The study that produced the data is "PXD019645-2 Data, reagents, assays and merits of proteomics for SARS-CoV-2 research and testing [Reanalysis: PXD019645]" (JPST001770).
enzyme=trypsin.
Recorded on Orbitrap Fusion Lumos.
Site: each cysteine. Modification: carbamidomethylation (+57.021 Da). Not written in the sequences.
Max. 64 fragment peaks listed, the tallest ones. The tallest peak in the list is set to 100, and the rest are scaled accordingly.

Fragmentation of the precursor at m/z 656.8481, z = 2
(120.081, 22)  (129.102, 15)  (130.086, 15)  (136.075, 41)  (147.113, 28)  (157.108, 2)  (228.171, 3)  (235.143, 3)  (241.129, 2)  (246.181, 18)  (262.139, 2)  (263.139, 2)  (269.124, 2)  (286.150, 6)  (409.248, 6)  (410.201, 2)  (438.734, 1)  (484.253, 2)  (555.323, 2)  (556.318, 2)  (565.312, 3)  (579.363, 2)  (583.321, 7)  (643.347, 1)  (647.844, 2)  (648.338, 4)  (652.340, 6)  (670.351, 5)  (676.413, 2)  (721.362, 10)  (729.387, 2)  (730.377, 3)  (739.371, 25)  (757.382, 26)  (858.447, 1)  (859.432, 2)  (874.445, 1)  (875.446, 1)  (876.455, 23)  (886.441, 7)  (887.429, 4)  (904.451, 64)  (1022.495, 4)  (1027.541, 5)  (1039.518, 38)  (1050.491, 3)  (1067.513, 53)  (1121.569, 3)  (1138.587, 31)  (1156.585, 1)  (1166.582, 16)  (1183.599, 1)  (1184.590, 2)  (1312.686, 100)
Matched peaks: imm. F 120.08, y1-H2O 129.10, y1-NH3 130.09, imm. Y 136.08, y1 147.11, y2-H2O 228.17, int. YV-CO 235.14, y2 246.18, int. YV 263.14, b2-NH3 269.12, b2 286.15, y3 409.25, b4 484.25, a5 555.32, b5-H2O 565.31, b5 583.32, y5 643.35, p-H2O²⁺ 647.84, p-NH3²⁺ 648.34, b6-H2O 652.34, b6 670.35, a7 729.39, y6 730.38, b7-H2O 739.37, b7 757.38, a8 876.46, b8-H2O 886.44, b8-NH3 887.43, b8 904.45, y9 1027.54, a9 1039.52, b9-NH3 1050.49, b9 1067.51, a10 1138.59, y10 1156.59, b10 1166.58, p 1312.69
Candidate: REPTVSSFYVK, probability 0.99
Formula: C60H93N15O18; Calculated monoisotopic mass: 1311.6823 Da; Precursor mass error: -0.5 ppm; Cleavages seen: 9 of 10